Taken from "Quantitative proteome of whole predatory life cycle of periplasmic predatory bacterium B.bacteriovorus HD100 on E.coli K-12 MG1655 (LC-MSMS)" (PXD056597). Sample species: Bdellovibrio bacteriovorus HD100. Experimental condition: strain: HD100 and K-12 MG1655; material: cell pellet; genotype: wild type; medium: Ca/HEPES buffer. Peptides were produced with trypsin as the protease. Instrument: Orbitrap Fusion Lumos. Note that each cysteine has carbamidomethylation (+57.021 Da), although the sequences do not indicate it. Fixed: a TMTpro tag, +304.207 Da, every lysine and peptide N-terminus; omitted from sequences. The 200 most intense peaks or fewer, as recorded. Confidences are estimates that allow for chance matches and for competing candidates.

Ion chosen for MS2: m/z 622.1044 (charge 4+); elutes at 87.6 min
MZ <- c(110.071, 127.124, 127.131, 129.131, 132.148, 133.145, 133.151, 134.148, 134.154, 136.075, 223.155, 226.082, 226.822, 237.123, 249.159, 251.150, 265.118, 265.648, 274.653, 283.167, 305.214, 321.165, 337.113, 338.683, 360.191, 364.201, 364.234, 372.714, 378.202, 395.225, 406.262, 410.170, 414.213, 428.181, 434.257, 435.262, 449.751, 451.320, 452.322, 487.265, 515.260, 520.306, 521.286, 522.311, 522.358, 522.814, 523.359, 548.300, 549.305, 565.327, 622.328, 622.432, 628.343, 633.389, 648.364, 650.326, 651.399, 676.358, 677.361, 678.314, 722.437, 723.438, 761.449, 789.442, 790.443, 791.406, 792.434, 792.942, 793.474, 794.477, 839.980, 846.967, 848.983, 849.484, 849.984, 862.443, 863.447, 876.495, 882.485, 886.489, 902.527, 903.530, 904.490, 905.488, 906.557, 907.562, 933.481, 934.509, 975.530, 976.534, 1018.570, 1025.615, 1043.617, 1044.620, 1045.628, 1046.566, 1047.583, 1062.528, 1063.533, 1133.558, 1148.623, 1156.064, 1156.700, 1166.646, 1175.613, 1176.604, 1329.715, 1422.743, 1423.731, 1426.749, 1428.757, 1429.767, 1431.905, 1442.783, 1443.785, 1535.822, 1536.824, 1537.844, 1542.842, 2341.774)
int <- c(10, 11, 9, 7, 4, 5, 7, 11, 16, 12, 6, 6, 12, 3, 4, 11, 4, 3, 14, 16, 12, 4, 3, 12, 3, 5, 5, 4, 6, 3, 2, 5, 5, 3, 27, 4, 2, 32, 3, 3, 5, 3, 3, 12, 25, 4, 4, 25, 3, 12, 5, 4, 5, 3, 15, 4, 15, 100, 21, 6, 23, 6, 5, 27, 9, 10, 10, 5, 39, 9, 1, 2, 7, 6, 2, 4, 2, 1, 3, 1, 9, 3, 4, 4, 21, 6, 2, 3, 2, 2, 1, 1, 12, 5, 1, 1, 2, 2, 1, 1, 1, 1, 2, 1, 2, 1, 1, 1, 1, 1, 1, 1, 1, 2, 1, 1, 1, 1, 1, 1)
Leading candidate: ENQILYTYLHLAAEAK 99%
Molecular formula: C102[13C]14H183N23[15N]4O32
Precursor mass error: +0.5 ppm
Explained intensity: 78%
Bond coverage: 14 of 15
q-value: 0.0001
From protein: Alanine dehydrogenase (alaDH, Q6MKC3)
Neutral mass: 2484.388 Da
Peaks accounted for: 110.071 is imm. H; 127.124 is reporter; 127.131 is reporter; 129.131 is reporter; 132.148 is reporter; 133.145 is reporter; 133.151 is reporter; 134.148 is reporter; 134.154 is reporter; 136.075 is imm. Y; 223.155 is int. LH-CO; 237.123 is int. YT-CO; 251.150 is int. LH; 265.118 is int. YT; 305.214 is tag ion; 360.191 is int. LYT-H2O; 364.234 is int. LHL; 378.202 is int. LYT; 406.262 is a1; 410.170 is int. YTY-H2O; 414.213 is int. YLH; 428.181 is int. YTY; 434.257 is b1; 435.262 is b1 iso1; 451.320 is y1; 452.322 is y1 iso1; 515.260 is int. TYLH; 520.306 is a2; 522.311 is y7++; 522.358 is y2; 522.814 is y7++ iso1; 523.359 is y2 iso1; 548.300 is b2; 549.305 is b2 iso1; 633.389 is y3-H2O; 648.364 is a3; 651.399 is y3; 676.358 is b3; 677.361 is b3 iso1; 722.437 is y4; 723.438 is y4 iso1; 761.449 is a4; 789.442 is b4; 790.443 is b4 iso1; 792.434 is y11++; 792.942 is y11++ iso1; 793.474 is y5; 794.477 is y5 iso1; 839.980 is y12-H2O++; 846.967 is b11++; 848.983 is y12++; 849.484 is y12++ iso1; 849.984 is y12++ iso2; 882.485 is b12++; 902.527 is b5; 903.530 is b5 iso1; 906.557 is y6; 907.562 is y6 iso1; 1025.615 is y7-H2O; 1043.617 is y7; 1044.620 is y7 iso1; 1045.628 is y7 iso2; 1047.583 is b6-H2O; 1148.623 is b7-H2O; 1156.700 is y8; 1166.646 is b7; 1442.783 is b9; 1443.785 is b9 iso1